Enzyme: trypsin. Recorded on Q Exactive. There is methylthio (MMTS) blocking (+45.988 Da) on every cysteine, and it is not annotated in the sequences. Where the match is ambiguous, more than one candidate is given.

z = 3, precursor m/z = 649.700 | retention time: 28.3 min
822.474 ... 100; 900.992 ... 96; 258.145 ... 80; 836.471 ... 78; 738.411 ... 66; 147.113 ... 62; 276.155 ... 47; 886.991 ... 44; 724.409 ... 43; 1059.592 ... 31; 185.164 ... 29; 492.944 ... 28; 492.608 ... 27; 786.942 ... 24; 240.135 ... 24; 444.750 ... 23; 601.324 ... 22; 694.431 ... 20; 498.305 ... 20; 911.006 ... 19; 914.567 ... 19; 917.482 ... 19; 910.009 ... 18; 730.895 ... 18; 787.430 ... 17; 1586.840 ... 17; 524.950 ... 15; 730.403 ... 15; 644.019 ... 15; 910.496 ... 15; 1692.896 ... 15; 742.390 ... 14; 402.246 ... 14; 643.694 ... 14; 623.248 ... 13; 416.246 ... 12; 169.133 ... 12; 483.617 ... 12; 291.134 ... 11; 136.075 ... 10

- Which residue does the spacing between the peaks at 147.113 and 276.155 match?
  The residue matching the gap of 129.042 is glutamate (E), residue mass 129.043.

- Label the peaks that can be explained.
    900.992 b15++
  258.145 y2-H2O
  836.471 b14++
  738.411 b12++
  147.113 y1
  276.155 y2
  1059.592 b9
  185.164 a2
  786.942 b13++
  444.750 y7++
  694.431 b6
  498.305 b4
  644.019 precursor-NH3+++
  643.694 precursor-H2O+++
  416.246 b7++
  136.075 Imm-Y

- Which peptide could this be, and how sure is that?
  IVERPVHIDRPYPVEK
Estimated confidence: 0.99

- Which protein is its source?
  Titin-like (LOC103505019, A0A1S4E664), residues 455 to 470.

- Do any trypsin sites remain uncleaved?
  No site was missed.

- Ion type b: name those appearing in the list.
  b4, b6, b7, b9, b12, b13, b14 and b15.

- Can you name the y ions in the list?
  y1, y2 and y7.